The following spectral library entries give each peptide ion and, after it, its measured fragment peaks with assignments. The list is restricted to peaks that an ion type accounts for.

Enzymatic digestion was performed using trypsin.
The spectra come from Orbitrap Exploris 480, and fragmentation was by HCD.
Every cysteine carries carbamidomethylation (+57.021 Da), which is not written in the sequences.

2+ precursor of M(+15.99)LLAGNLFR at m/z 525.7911
120.081	63	F immonium
175.119	30	y1+
197.128	13	b2-CH4SO+
233.132	84	a2+
233.165	33	internal-LF-CO
261.127	42	b2+
261.160	15	internal-LF
310.213	11	b3-CH4SO+
374.210	28	b3+
493.796	14	p-CH4SO++
606.335	38	y5+
677.373	92	y6+
790.456	100	y7+
903.540	13	y8+
P(correct): 99%

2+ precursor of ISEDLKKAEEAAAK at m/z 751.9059
129.102	56	y1-H2O+
130.086	15	y1-NH3+
147.113	42	y1+
173.129	16	a2+
201.123	28	b2+
218.150	56	y2+
289.190	20	y3+
332.108	21	internal-SED
360.224	27	y4+
445.190	61	b4+
489.267	18	y5+
529.813	24	y10++
558.278	16	b5+
587.329	29	y11++
618.306	16	y6+
643.336	26	b12++
651.849	46	y12++
678.853	28	b13++
686.370	19	b6+
689.346	62	y7+
695.365	100	y13++
742.902	77	p-H2O++
814.466	18	b7+
817.441	94	y8+
885.507	16	b8+
945.535	50	y9+
1058.622	22	y10+
1143.590	20	b10+
1173.647	17	y11+
1285.661	34	b12+
1356.698	23	b13+
P(correct): 99%

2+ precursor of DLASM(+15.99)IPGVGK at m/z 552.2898
129.102	29	y1-H2O+
147.113	13	y1+
186.123	11	y2-H2O+
201.123	100	a2+
204.134	24	y2+
229.118	52	b2+
268.165	24	internal-IPG
300.155	13	b3+
429.233	9	y9-H2O++
457.277	65	y5+
570.365	15	y6+
717.397	13	y7+
737.382	15	b8-CH4SO+
804.428	31	y8+
811.467	9	y9-CH4SO+
875.462	36	y9+
P(correct): 99%

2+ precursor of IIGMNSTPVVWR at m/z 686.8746
104.053	6	M immonium
169.133	17	internal-PV-CO
171.113	4	internal-IG
175.118	10	y1+
197.128	9	internal-PV
199.180	93	a2+
227.175	27	b2+
284.197	35	b3+
361.199	10	y2+
460.267	6	y3+
656.387	55	y5+
757.435	18	y6+
844.468	28	y7+
958.510	46	y8+
1089.551	11	y9+
1129.537	8	y10-NH3+
1146.572	100	y10+
P(correct): 99%